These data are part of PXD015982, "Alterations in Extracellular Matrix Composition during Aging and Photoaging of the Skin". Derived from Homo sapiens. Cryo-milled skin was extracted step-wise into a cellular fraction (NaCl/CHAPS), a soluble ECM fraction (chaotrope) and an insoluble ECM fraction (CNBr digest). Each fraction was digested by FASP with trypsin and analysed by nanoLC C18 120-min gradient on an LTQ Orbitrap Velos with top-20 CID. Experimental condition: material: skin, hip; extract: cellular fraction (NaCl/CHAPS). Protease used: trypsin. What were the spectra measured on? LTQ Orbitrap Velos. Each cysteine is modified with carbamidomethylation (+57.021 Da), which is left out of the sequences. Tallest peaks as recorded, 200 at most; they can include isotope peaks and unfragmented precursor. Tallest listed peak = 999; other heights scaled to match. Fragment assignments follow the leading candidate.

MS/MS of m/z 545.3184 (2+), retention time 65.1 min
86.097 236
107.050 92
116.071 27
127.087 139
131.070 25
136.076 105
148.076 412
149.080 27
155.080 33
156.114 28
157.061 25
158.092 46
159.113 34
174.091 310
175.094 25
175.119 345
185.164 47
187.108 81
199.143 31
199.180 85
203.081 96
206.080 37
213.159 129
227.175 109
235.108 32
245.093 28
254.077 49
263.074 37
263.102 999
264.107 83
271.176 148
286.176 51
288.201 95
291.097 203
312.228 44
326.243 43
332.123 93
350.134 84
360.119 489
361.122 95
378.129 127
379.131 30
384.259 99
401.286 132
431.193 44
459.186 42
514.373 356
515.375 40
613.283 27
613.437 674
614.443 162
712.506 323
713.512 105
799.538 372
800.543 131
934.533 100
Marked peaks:
86.097 → imm L/I
158.092 → y1-NH3
175.119 → y1
235.108 → a2
245.093 → b2-H2O
263.102 → b2
264.107 → b2 iso1
271.176 → y2-NH3
288.201 → y2
384.259 → y3-NH3
401.286 → y3
Sequence: FDLALELLR (high, 95%)
PTMs: none
Chemical formula: C51H84N12O14
Calculated mass: 1088.6230 Da
Bonds covered: 4 of 8
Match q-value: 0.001
Protein's organism: Homo sapiens
Residues the ladder does not order: F1-D2, L3-E6